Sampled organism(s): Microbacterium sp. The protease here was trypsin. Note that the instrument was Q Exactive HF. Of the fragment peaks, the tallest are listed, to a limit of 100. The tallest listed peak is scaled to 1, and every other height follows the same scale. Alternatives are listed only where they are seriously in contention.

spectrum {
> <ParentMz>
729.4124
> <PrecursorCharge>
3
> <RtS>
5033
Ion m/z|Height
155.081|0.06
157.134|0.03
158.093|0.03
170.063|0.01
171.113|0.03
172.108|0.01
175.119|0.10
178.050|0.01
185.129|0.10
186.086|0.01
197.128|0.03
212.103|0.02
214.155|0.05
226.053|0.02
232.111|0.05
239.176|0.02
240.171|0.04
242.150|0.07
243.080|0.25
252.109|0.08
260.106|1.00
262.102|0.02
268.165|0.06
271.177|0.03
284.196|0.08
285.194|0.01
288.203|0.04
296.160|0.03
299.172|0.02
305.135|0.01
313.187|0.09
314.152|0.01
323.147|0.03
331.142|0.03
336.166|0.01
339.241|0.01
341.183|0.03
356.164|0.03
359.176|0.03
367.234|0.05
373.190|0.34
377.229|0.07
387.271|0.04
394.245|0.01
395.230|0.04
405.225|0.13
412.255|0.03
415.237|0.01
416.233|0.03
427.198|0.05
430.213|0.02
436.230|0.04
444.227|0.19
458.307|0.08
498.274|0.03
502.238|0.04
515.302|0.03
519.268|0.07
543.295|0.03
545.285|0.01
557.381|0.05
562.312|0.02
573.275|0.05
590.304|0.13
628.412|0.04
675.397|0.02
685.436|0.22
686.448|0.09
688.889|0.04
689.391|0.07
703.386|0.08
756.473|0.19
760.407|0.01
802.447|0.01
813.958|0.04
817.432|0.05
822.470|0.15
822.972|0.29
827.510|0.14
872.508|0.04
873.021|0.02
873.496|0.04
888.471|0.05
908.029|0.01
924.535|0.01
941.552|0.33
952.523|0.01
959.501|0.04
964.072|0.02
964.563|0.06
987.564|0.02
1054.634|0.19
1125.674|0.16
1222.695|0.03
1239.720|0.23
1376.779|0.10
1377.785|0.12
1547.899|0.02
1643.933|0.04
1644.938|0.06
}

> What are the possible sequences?
MQLAVPGIHNAINAAGAVAVLR (very high, 99%)

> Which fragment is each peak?
155.081 int PG; 157.134 int LA-CO; 158.093 y1-NH3; 171.113 int AV; 175.119 y1; 185.129 int LA; 186.086 int NA; 197.128 int VP; 214.155 int QL-CO; 232.111 a2; 242.150 int QL; 243.080 b2-NH3; 252.109 int HN; 260.106 b2; 268.165 int AVP; 271.177 y2-NH3; 284.196 int LAV; 288.203 y2; 299.172 int NAI; 313.187 int QLA; 323.147 int HNA; 356.164 b3-NH3; 367.234 int VPGI; 373.190 b3; 387.271 y3; 405.225 int PGIH; 412.255 int QLAV; 416.233 a4; 427.198 b4-NH3; 436.230 int IHNA; 444.227 b4; 458.307 y4; 515.302 a5; 519.268 int PGIHN; 543.295 b5; 557.381 y5; 590.304 int PGIHNA; 628.412 y6; 685.436 y7; 688.889 y14²⁺; 689.391 y14²⁺ M+1; 756.473 y8; 813.958 y17-NH3²⁺; 822.470 y17²⁺; 822.972 y17²⁺ M+1; 827.510 y9; 941.552 y10; 964.072 y20²⁺; 1054.634 y11; 1125.674 y12; 1222.695 y13-NH3; 1239.720 y13; 1376.779 y14; 1377.785 y14 M+1; 1643.933 y17; 1644.938 y17 M+1

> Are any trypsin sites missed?
Zero.

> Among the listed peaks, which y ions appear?
y1, y2, y3, y4, y5, y6, y7, y8, y9, y10, y11, y12, y13, y14, y17 and y20.

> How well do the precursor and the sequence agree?
Error 0.0 ppm vs. calculated m/z 729.4124.